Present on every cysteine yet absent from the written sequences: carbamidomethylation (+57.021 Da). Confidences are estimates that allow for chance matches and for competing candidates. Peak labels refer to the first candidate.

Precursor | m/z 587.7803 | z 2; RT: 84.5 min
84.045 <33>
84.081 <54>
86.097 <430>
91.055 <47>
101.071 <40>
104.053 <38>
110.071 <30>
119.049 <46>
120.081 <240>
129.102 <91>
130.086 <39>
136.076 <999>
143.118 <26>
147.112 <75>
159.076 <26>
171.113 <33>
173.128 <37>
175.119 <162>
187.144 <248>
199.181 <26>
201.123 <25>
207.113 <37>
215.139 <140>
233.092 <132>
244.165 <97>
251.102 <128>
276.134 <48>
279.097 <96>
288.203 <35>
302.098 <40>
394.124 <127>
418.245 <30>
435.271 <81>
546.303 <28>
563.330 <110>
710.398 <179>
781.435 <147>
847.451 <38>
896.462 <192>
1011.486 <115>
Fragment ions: 175.119: y(1); 288.203: y(2); 435.271: y(3); 563.330: y(4); 710.398: y(5); 781.435: y(6); 896.462: y(7); 1011.486: y(8); 279.097: b(2); 394.124: b(3); 418.245: y(3)-NH3; 546.303: y(4)-NH3; 251.102: a(2); 276.134: int(FQ); 302.098: int(DDA); 84.045: immonium Q-NH3; 86.097: immonium L/I; 101.071: immonium Q; 120.081: immonium F; 136.076: immonium Y
First choice: YDDAFQFIR 0.99
Molecular formula: C55H75N13O16
Precursor mass error: +0.5 ppm
Backbone bonds with an ion: 8 of 8
Neutral mass: 1173.546 Da

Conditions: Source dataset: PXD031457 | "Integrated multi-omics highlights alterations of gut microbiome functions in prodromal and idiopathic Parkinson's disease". Sample details: organism: human gut metagenome; material: feces. The peptides result from digestion with trypsin. The instrument used was Q Exactive HF.